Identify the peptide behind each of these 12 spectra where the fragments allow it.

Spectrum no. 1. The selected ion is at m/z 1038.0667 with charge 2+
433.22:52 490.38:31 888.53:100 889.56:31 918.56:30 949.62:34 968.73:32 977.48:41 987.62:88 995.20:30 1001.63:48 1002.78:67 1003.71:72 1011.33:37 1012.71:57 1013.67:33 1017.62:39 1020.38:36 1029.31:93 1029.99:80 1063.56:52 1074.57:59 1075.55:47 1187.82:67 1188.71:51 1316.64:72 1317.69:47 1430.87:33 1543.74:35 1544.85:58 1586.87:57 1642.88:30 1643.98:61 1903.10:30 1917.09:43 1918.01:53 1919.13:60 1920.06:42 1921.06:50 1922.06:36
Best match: [TMTpro]-QVNLEIGVNNEAPFAR
Assignment confidence: 99%
Mass error: +2.7 ppm | Order not fixed by the main ion series: N3-L4, N9-A12, P13-R16
Fragment assignments:
490.38  y4+
918.56  y8+
1017.62  y9+
1074.57  y10+
1187.82  y11+
1316.64  y12+
1543.74  y14+
1642.88  y15+
433.22  b1+
888.53  b5+
1001.63  b6+
1029.31  precursor-H2O++
889.56  b5+ iso1
1075.55  y10+ iso1
1188.71  y11+ iso1
1317.69  y12+ iso1

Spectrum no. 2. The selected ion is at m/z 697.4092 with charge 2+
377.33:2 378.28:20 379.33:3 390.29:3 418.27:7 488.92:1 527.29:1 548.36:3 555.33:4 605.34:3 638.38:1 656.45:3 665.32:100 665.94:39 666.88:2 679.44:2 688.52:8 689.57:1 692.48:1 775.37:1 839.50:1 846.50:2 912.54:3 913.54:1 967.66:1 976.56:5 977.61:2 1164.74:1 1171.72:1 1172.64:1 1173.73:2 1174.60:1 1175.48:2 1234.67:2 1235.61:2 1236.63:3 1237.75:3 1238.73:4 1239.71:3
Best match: [TMTpro]-IHM[Oxidation]SGPK[TMTpro]
Assignment confidence: 90%
Mass error: -0.4 ppm | Order not fixed by the main ion series: M3-S4, P6-K7
Fragment assignments:
548.36  y2+
605.34  y3+
976.56  y6+
418.27  b1+
555.33  b2+
846.50  b5+
390.29  a1+
688.52  precursor-H2O++
977.61  y6+ iso1

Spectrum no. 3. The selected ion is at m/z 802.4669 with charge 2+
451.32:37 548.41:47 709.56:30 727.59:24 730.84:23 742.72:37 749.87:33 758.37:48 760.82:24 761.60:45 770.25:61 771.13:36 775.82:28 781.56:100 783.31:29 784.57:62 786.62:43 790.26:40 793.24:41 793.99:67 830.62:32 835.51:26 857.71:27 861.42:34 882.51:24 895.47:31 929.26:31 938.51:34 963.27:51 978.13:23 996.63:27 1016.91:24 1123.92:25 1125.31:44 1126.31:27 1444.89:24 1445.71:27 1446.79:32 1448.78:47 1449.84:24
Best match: [TMTpro]-SLYNLGSNK[TMTpro]
Assignment confidence: 90%
Mass error: -2.1 ppm | Order not fixed by the main ion series: S1-L5, G6-N8
Fragment assignments:
451.32  y1+
709.56  y4+
895.47  b5+
793.24  precursor-H2O++

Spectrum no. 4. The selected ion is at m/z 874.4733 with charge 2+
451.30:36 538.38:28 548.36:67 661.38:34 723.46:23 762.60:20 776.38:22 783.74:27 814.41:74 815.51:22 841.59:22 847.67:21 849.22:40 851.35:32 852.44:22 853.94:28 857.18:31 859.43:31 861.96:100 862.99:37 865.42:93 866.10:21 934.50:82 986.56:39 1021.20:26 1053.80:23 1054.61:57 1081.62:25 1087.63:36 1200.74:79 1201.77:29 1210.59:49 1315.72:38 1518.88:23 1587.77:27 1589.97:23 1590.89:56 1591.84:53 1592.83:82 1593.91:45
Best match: [TMTpro]-QDLTGDFESK[TMTpro]
Assignment confidence: 99%
Mass error: +2.0 ppm | Order not fixed by the main ion series: G5-D6
Fragment assignments:
451.30  y1+
538.38  y2+
814.41  y4+
986.56  y6+
1087.63  y7+
1200.74  y8+
1315.72  y9+
548.36  b2+
661.38  b3+
762.60  b4+
934.50  b6+
1081.62  b7+
1210.59  b8+
865.42  precursor-H2O++
815.51  y4+ iso1
1201.77  y8+ iso1

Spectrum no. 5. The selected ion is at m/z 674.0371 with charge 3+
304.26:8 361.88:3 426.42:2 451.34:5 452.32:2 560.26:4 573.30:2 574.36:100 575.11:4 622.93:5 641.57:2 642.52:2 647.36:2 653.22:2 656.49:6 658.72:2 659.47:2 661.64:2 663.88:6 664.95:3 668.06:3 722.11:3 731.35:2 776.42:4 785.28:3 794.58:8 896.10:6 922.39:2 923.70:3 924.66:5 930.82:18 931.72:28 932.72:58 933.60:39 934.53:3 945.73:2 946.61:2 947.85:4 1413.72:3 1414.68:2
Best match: [TMTpro]-QLTETYEEDRK[TMTpro]
Assignment confidence: 90%
Mass error: +6.2 ppm | Order not fixed by the main ion series: L2-T3, T5-E7
Fragment assignments:
451.34  y1+
304.26  y2++
361.88  y3++
426.42  y4++
622.93  y7++
794.58  y10++
647.36  b3+
776.42  b4+
1413.72  b9+
1414.68  b9+ iso1

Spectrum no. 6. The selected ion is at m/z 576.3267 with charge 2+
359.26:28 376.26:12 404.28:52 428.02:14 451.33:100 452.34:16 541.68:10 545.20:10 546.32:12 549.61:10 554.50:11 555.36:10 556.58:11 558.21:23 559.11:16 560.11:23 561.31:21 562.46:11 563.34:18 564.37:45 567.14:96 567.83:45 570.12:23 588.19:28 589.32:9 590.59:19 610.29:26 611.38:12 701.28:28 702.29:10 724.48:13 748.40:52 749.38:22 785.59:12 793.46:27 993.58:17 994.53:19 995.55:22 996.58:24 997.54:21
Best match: [TMTpro]-VPYEPSR
Assignment confidence: 75%
Alternative assignments: other, probability 25%
Fragment assignments:
359.26  y3+
748.40  y6+
404.28  b1+
793.46  b4+
376.26  a1+
567.14  precursor-H2O++
749.38  y6+ iso1

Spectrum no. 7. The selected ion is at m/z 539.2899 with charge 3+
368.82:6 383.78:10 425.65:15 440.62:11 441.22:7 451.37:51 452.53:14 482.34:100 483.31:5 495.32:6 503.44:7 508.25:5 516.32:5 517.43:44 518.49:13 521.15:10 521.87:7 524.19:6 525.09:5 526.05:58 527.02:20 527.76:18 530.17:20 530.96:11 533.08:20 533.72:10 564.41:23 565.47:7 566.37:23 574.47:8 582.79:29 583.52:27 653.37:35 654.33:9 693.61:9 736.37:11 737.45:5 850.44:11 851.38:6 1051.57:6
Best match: [TMTpro]-GC[Carbamidomethyl]DVNLSDK[TMTpro]
Assignment confidence: 99%
Mass error: -3.3 ppm | Order not fixed by the main ion series: G1-V4
Fragment assignments:
451.37  y1+
566.37  y2+
653.37  y3+
383.78  y4++
440.62  y5++
736.37  b4+
368.82  b4++
850.44  b5+
425.65  b5++
482.34  b6++
526.05  b7++
583.52  b8++
574.47  b8-H2O++
452.53  y1+ iso1
654.33  y3+ iso1
737.45  b4+ iso1
851.38  b5+ iso1

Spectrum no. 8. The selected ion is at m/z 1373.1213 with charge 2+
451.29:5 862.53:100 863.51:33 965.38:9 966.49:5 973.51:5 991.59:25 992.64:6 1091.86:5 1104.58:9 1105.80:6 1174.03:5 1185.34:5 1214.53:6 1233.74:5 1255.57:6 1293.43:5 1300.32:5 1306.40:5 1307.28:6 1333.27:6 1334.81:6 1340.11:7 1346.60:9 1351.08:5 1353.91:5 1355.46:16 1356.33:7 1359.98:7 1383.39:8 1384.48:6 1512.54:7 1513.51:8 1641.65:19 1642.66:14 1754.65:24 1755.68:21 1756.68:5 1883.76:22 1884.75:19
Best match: [Acetyl]-ADTDLFMEC[Carbamidomethyl]EEEELEPWQK[TMTpro]
Assignment confidence: 90%
Mass error: +4.5 ppm | Order not fixed by the main ion series: A1-E8, C9-E11, P16-Q18
Fragment assignments:
451.29  y1+
862.53  y4+
991.59  y5+
1104.58  y6+
1233.74  y7+
965.38  b8+
1383.39  b11+
1512.54  b12+
1641.65  b13+
1754.65  b14+
1883.76  b15+
973.51  y5-H2O+
1355.46  a11+
863.51  y4+ iso1
966.49  b8+ iso1
992.64  y5+ iso1
1384.48  b11+ iso1
1513.51  b12+ iso1
1642.66  b13+ iso1
1755.68  b14+ iso1
1884.75  b15+ iso1

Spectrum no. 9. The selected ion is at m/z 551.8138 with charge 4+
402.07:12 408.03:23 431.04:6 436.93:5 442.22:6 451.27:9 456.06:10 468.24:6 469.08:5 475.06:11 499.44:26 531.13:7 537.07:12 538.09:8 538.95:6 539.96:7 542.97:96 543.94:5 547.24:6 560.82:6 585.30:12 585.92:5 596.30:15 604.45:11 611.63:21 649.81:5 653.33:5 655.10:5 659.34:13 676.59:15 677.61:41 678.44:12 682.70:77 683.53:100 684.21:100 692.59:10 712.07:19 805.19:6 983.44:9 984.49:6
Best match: [TMTpro]-YQWGGSHSNK[TMTpro]K[TMTpro]
Assignment confidence: 99%
Mass error: -2.7 ppm | Order not fixed by the main ion series: N9-K10
Fragment assignments:
451.27  y1+
499.44  y3++
542.97  y4++
611.63  y5++
408.03  y5+++
655.10  y6++
683.53  y7++
456.06  y7+++
712.07  y8++
475.06  y8+++
805.19  y9++
537.07  y9+++
468.24  b1+
596.30  b2+
983.44  b6+
560.82  b7++
604.45  b8++
585.30  b10+++
984.49  b6+ iso1

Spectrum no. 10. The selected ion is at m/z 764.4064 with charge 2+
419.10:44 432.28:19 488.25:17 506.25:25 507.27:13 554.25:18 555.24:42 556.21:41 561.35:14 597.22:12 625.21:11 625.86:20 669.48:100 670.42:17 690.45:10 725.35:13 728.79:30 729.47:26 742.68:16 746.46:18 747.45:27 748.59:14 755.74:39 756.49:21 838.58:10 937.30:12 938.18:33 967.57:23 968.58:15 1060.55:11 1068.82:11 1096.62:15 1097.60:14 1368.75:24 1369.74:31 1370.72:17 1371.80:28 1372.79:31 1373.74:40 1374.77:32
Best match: [TMTpro]-YEQIEEGTVR
Assignment confidence: 90%
Mass error: +5.3 ppm | Order not fixed by the main ion series: G7-R10
Fragment assignments:
432.28  y4+
561.35  y5+
690.45  y6+
1060.55  y9+
597.22  b2+
725.35  b3+
838.58  b4+
967.57  b5+
1096.62  b6+
755.74  precursor-H2O++
968.58  b5+ iso1

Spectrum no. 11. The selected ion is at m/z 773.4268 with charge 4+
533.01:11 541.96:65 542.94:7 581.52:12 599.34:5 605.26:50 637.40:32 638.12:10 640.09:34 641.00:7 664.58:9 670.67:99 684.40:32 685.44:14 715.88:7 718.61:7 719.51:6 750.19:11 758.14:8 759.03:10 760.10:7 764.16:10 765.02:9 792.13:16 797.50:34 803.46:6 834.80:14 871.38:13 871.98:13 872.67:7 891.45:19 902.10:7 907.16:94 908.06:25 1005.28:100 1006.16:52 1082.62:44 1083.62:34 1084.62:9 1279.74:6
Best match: [TMTpro]-AIPTVNHSGTFSPQAPVPTTVPVVDVR
Assignment confidence: 60%
Alternative assignments: other, probability 40%
Fragment assignments:
684.40  y6+
1082.62  y10+
541.96  y10++
640.09  y12++
759.03  b12++
871.38  b14++
907.16  b15++
1005.28  b17++
872.67  a6+
685.44  y6+ iso1
1083.62  y10+ iso1

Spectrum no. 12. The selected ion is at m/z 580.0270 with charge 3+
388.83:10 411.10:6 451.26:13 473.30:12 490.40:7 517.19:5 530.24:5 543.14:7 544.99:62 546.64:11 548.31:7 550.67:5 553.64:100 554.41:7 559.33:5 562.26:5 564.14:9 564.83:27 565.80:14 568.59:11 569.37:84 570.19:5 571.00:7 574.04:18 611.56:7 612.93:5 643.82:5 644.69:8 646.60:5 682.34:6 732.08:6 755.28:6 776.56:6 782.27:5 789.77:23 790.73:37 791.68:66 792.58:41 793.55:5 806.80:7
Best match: [TMTpro]-K[TMTpro]LELEAAVTR
Assignment confidence: 90%
Mass error: -3.1 ppm | Order not fixed by the main ion series: K1-E5, A6-V8, T9-R10
Fragment assignments:
517.19  y5+
611.56  b5++
732.08  b8++
574.04  precursor-H2O+++

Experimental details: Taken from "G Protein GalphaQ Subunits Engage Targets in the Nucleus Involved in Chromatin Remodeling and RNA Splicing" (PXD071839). Derived from Homo sapiens. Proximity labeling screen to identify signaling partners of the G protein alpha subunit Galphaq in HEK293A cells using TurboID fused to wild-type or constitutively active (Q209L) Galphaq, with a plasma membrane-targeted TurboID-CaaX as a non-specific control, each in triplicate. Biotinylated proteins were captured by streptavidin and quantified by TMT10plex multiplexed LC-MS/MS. Recorded for this sample: strain: HEK293A; material: cells; extract: streptavidin pulldown of biotinylated proteins; multiplexed conditions: Galphaq(Q209L)-TurboID, Galphaq(wild type)-TurboID, TurboID-CaaX control. Protease for the digest: trypsin. Fragment spectra were generated by CID and measured on Orbitrap Fusion. Fragment m/z values are accurate only to about 0.5.